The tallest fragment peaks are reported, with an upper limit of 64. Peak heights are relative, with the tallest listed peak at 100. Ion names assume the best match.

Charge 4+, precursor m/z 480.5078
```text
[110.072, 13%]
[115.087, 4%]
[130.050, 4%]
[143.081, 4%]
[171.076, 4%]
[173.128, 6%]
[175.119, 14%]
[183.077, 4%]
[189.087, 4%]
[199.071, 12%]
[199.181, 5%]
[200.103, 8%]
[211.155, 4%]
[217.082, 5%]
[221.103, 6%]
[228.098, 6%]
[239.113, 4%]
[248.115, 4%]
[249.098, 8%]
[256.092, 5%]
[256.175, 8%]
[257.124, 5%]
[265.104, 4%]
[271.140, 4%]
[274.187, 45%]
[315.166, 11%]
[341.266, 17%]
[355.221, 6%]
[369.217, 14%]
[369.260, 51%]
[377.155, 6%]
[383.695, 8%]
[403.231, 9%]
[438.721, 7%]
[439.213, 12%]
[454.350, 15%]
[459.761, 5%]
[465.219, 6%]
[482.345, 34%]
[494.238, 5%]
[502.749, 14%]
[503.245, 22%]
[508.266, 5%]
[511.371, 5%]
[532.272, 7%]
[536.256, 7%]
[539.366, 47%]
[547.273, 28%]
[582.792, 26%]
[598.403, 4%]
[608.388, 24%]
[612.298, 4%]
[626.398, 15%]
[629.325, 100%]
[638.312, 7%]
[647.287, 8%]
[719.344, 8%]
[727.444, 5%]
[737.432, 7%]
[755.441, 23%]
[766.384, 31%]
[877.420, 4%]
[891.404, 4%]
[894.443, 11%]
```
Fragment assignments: 175.12 -> y1 +R | 274.19 -> y2 +V | 403.23 -> y3 +E | 532.27 -> y4 +E | 629.33 -> y5 +P | 315.17 -> y5++ | 766.38 -> y6 +H | 383.70 -> y6++ | 894.44 -> y7 +Q | 547.27 -> y9++ +AQ | 582.79 -> y10++ +A | 719.34 -> y13++ +GSE | 256.18 -> b2 +RV | 369.26 -> b3 +I | 482.35 -> b4 +L | 539.37 -> b5 +G | 626.40 -> b6 +S | 755.44 -> b7 +E | 612.30 -> y5-NH3 | 877.42 -> y7-NH3 | 438.72 -> y7-H2O++ | 439.21 -> y7-NH3++ | 502.75 -> y8-H2O++ | 503.25 -> y8-NH3++ | 638.31 -> y11-H2O++ | 608.39 -> b6-H2O | 737.43 -> b7-H2O | 369.22 -> b7-H2O++ | 341.27 -> a3 | 454.35 -> a4 | 511.37 -> a5 | 598.40 -> a6 | 727.44 -> a7 | 115.09 -> int(AA-CO) | 143.08 -> int(AA) | 189.09 -> int(SE-CO) | 199.07 -> int(SE-H2O) | 200.10 -> int(AQ) | 217.08 -> int(SE) | 257.12 -> int(QQ) | 271.14 -> int(AAQ) | 465.22 -> int(AQQH) | 110.07 -> Imm-H
Proposed peptide: RVILGSEAAQQHPEEVR
Reliability: near certain, 99%
Other possibilities: none close
Matched intensity: 87%; Bond coverage: 14 of 16; Species: Homo sapiens; Stretches of unproven order: R1-V2, A9-Q10

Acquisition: The analysed material came from Homo sapiens. Tandem mass spectra were obtained by HCD.